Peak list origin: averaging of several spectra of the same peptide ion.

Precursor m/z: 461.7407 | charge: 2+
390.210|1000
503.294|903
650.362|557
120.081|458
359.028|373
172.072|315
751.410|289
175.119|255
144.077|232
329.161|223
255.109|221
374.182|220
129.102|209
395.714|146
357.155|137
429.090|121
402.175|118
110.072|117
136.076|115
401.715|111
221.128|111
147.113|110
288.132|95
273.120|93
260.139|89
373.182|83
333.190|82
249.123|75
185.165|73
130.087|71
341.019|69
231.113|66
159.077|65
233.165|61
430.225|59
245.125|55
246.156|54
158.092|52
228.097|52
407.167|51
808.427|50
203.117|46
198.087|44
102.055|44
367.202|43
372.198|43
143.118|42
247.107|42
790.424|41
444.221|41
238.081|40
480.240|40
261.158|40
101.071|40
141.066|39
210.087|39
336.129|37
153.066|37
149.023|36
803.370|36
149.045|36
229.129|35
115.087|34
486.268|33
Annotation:
m/z 175.119: y1
m/z 246.156: y2
m/z 333.190: y3
m/z 390.210: y4
m/z 503.294: y5
m/z 650.362: y6
m/z 751.410: y7
m/z 808.427: y8
m/z 172.072: b2
m/z 273.120: b3
m/z 158.092: y1-NH3
m/z 229.129: y2-NH3
m/z 372.198: y4-H2O
m/z 373.182: y4-NH3
m/z 486.268: y5-NH3
m/z 367.202: y7-H2O 2+
m/z 790.424: y8-H2O
m/z 395.714: y8-H2O 2+
m/z 255.109: b3-H2O
m/z 402.175: b4-H2O
m/z 144.077: a2
m/z 245.125: a3
m/z 141.066: GT-H2O internal
m/z 159.077: GT internal
m/z 221.128: TF-CO internal
m/z 231.113: TF-H2O internal
m/z 233.165: FL-CO internal
m/z 249.123: TF internal
m/z 261.158: FL internal
m/z 120.081: immonium F
Candidates: {"(+57.02)-GGTFLGSAR": "near certain"}
Molecular formula: C39H63N13O13
Calculated mass: 921.4668 Da
Intensity explained: 66%
Source protein: ATP-dependent 6-phosphofructokinase isozyme 1 (pfkA, P0A796)
Location: 65-73
Residues whose order the peaks leave open: none

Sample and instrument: The analysed material came from Escherichia coli. Fragmented by HCD.